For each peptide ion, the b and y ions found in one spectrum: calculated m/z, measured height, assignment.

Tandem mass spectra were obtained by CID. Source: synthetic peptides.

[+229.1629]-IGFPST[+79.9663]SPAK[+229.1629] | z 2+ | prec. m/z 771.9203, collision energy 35
343.254 → 11 <b1>
376.276 → 28 <y1>
400.276 → 10 <b2>
447.313 → 4 <y2>
544.366 → 32 <y3>
547.344 → 44 <b3>
572.286 → 1 <y8++>
600.797 → 3 <y9++>
631.398 → 100 <y4>
644.397 → 8 <b4>
812.412 → 2 <y5>
899.444 → 8 <y6>
912.443 → 2 <b6>
996.496 → 20 <y7>
999.475 → 3 <b7>
1096.528 → 2 <b8>
1143.565 → 1 <y8>
1167.565 → 7 <b9>
1200.586 → 8 <y9>

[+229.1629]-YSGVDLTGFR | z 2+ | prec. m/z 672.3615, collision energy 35
379.209 → 2 <y3>
393.234 → 10 <b1>
480.266 → 9 <b2>
537.287 → 5 <b3>
593.341 → 93 <y5>
636.355 → 10 <b4>
708.367 → 4 <y6>
751.382 → 100 <b5>
807.436 → 2 <y7>
864.466 → 16 <b6>
951.489 → 19 <y9>
965.514 → 8 <b7>
1022.536 → 8 <b8>
1169.604 → 7 <b9>

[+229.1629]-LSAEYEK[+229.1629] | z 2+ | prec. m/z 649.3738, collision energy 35
343.254 → 3 <b1>
376.276 → 91 <y1>
399.216 → 1 <y4++>
430.286 → 42 <b2>
434.734 → 3 <y5++>
478.250 → 3 <y6++>
501.323 → 54 <b3>
505.318 → 48 <y2>
630.366 → 100 <b4>
668.382 → 89 <y3>
793.429 → 35 <b5>
797.424 → 54 <y4>
868.461 → 81 <y5>
922.472 → 56 <b6>
955.493 → 1 <y6>

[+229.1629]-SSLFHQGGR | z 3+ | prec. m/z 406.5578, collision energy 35
175.119 → 9 <y1>
232.140 → 4 <y2>
277.643 → 71 <y5++>
289.162 → 65 <y3>
351.178 → 15 <y6++>
417.220 → 100 <y4>
451.236 → 8 <y8++>
465.256 → 44 <b6++>
493.766 → 2 <b7++>
517.318 → 43 <b3>
522.277 → 5 <b8++>
554.279 → 56 <y5>
664.387 → 52 <b4>
701.348 → 6 <y6>
801.446 → 8 <b5>

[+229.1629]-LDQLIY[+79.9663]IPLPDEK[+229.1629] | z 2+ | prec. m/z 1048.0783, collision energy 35
343.254 → 6 <b1>
376.276 → 50 <y1>
458.281 → 30 <b2>
464.271 → 1 <y6++>
505.318 → 40 <y2>
520.813 → 2 <y7++>
586.340 → 23 <b3>
642.328 → 5 <y8++>
698.870 → 2 <y9++>
699.424 → 27 <b4>
717.398 → 89 <y4>
755.412 → 5 <y10++>
812.508 → 33 <b5>
819.441 → 9 <y11++>
830.482 → 6 <y5>
876.955 → 20 <y12++>
927.535 → 100 <y6>
1055.538 → 32 <b6>
1168.622 → 81 <b7>
1265.674 → 13 <b8>
1283.649 → 16 <y8>
1378.758 → 49 <b9>
1396.733 → 19 <y9>
1475.811 → 11 <b10>
1509.817 → 7 <y10>
1590.838 → 21 <b11>
1637.875 → 3 <y11>
1752.902 → 2 <y12>

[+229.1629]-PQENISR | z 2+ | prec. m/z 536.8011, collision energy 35
175.119 → 38 <y1>
245.143 → 21 <y4++>
262.151 → 10 <y2>
309.664 → 4 <y5++>
327.223 → 6 <b1>
375.235 → 9 <y3>
455.282 → 35 <b2>
489.278 → 100 <y4>
584.324 → 69 <b3>
618.321 → 15 <y5>
698.367 → 68 <b4>
746.379 → 14 <y6>
811.451 → 73 <b5>
898.483 → 89 <b6>

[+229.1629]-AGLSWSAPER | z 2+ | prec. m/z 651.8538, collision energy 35
301.207 → 18 <b1>
358.229 → 22 <b2>
401.214 → 25 <y3>
416.701 → 4 <y7++>
471.313 → 35 <b3>
472.251 → 23 <y4>
473.243 → 5 <y8++>
558.345 → 32 <b4>
559.283 → 30 <y5>
744.424 → 22 <b5>
745.363 → 28 <y6>
831.456 → 49 <b6>
832.395 → 60 <y7>
902.493 → 100 <b7>
945.479 → 11 <y8>
999.546 → 1 <b8>
1002.500 → 45 <y9>
1128.589 → 78 <b9>

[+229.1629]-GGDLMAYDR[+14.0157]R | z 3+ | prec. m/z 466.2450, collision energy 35
173.121 → 100 <y2++>
175.119 → 16 <y1>
230.635 → 4 <y3++>
287.192 → 1 <b1>
312.167 → 6 <y4++>
344.213 → 1 <b2>
345.236 → 13 <y2>
347.685 → 8 <y5++>
413.205 → 7 <y6++>
459.240 → 66 <b3>
460.263 → 24 <y3>
469.747 → 3 <y7++>
555.772 → 1 <y9++>
572.324 → 41 <b4>
611.808 → 24 <b9++>
623.326 → 5 <y4>
694.363 → 3 <y5>
703.365 → 17 <b5>
774.402 → 11 <b6>
937.465 → 2 <b7>
1052.492 → 57 <b8>
1053.515 → 27 <y8>

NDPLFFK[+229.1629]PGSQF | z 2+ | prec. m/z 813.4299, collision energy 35
230.077 → 2 <b2>
294.145 → 1 <y2>
327.130 → 2 <b3>
381.177 → 2 <y3>
438.198 → 1 <y4>
440.214 → 3 <b4>
520.292 → 2 <y7++>
535.251 → 92 <y5>
546.308 → 2 <b7++>
587.282 → 22 <b5>
593.827 → 15 <y8++>
594.834 → 3 <b8++>
623.345 → 6 <b9++>
650.369 → 3 <y9++>
666.861 → 14 <b10++>
698.895 → 100 <y10++>
730.890 → 72 <b11++>
734.351 → 30 <b6>
756.408 → 6 <y11++>
892.509 → 37 <y6>
1039.577 → 35 <y7>
1091.609 → 91 <b7>
1186.646 → 14 <y8>
1188.661 → 4 <b8>
1245.683 → 2 <b9>
1299.730 → 1 <y9>
1332.715 → 2 <b10>
1396.783 → 2 <y10>

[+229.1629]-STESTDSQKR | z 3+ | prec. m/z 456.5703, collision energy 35
175.119 → 16 <y1>
216.140 → 4 <y3++>
259.656 → 65 <y4++>
303.214 → 23 <y2>
317.202 → 33 <b1>
367.693 → 30 <y6++>
411.209 → 96 <y7++>
418.250 → 26 <b2>
431.272 → 17 <y3>
475.731 → 1 <y8++>
518.305 → 49 <y4>
526.254 → 4 <y9++>
547.292 → 100 <b3>
597.296 → 3 <b9++>
633.331 → 58 <y5>
634.325 → 55 <b4>
734.379 → 16 <y6>
735.372 → 19 <b5>
821.411 → 9 <y7>
850.399 → 26 <b6>
1065.490 → 1 <b8>

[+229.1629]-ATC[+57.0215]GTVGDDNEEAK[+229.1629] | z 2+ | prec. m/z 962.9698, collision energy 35
301.207 → 5 <b1>
376.276 → 13 <y1>
402.255 → 6 <b2>
447.313 → 20 <y2>
562.286 → 7 <b3>
576.355 → 16 <y3>
619.307 → 5 <b4>
705.398 → 6 <y4>
720.355 → 20 <b5>
812.870 → 2 <y13++>
819.423 → 85 <b6>
876.445 → 11 <b7>
934.468 → 58 <y6>
991.472 → 54 <b8>
1049.495 → 7 <y7>
1106.516 → 100 <y8>
1205.585 → 15 <y9>
1220.542 → 6 <b10>
1306.632 → 5 <y10>
1349.584 → 13 <b11>
1363.654 → 13 <y11>
1478.627 → 23 <b12>
1523.685 → 9 <y12>
1549.664 → 13 <b13>
1624.732 → 14 <y13>

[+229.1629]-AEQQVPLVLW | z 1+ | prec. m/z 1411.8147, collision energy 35
430.250 → 4 <b2>
530.334 → 2 <y4>
558.308 → 10 <b3>
627.386 → 3 <y5>
686.367 → 41 <b4>
785.435 → 100 <b5>
882.488 → 3 <b6>
995.572 → 25 <b7>
1094.641 → 80 <b8>
1207.725 → 77 <b9>